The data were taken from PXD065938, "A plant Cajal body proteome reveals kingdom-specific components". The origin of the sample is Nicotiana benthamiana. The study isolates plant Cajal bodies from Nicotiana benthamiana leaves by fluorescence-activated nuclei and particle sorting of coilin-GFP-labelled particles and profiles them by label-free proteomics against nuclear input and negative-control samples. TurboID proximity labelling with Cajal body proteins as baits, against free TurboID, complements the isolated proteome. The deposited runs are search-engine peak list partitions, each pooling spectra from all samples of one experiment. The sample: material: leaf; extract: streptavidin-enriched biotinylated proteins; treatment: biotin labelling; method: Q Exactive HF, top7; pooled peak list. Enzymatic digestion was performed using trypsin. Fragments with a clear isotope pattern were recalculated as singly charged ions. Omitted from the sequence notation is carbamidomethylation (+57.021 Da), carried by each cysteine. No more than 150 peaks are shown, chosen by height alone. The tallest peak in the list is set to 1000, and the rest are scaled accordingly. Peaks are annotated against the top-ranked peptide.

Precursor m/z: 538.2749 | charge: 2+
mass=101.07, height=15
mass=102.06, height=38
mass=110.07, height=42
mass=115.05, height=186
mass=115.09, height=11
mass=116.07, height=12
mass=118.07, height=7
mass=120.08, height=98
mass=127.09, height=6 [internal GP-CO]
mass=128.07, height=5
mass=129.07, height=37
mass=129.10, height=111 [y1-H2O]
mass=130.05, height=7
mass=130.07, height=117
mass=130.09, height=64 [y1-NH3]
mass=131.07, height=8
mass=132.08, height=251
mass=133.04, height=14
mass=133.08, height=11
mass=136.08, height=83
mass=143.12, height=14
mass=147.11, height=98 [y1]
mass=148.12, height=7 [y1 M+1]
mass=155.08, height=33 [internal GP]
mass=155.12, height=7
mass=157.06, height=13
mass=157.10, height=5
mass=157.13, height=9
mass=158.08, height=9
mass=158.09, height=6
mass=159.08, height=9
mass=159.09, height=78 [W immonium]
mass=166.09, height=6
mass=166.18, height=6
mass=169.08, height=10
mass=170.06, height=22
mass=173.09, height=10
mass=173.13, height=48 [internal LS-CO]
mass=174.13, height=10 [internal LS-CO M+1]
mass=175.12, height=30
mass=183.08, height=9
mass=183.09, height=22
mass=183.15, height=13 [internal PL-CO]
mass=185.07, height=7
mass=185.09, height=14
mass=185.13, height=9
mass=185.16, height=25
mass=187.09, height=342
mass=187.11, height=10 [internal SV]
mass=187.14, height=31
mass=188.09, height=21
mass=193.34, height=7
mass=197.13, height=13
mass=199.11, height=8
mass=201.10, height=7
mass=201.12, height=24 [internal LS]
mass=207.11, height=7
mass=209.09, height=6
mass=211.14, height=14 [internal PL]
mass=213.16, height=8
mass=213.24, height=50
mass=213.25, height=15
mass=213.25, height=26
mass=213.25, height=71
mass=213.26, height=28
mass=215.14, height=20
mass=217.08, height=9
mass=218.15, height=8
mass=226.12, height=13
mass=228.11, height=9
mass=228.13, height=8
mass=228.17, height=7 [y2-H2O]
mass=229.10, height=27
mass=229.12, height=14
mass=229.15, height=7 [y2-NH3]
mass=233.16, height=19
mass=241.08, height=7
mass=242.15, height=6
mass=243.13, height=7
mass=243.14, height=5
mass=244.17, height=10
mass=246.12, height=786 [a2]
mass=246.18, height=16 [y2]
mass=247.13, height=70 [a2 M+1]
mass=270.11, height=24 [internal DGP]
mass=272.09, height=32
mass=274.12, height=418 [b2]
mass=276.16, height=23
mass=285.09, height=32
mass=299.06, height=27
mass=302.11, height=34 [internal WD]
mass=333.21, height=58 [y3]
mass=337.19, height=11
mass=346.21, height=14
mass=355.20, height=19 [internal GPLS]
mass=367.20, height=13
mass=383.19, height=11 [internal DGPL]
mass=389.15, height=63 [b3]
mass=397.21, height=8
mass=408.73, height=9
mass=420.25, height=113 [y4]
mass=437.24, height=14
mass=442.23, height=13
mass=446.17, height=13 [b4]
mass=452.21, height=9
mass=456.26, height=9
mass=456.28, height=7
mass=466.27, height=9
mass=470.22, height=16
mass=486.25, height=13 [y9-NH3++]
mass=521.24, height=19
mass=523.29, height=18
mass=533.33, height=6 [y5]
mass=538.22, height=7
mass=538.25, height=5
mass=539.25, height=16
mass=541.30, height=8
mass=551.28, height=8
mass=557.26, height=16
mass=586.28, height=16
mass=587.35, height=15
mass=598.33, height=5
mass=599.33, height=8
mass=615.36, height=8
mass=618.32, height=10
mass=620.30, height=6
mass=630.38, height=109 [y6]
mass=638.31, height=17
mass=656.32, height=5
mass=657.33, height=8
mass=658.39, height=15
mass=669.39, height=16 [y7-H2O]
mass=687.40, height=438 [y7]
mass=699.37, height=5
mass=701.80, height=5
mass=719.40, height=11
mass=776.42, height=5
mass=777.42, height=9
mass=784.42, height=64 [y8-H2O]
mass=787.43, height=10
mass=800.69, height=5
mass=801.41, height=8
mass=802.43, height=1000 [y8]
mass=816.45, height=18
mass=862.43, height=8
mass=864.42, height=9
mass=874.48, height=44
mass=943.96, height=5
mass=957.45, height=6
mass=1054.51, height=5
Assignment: SWDGPLSSVK [99%]
Monoisotopic mass: 1074.5346 Da
Backbone bonds with an ion: 8 of 9
Precursor neutral mass: 1074.535 Da
Cleavage: one end was not made by the enzyme
Order taken from the database: S1-W2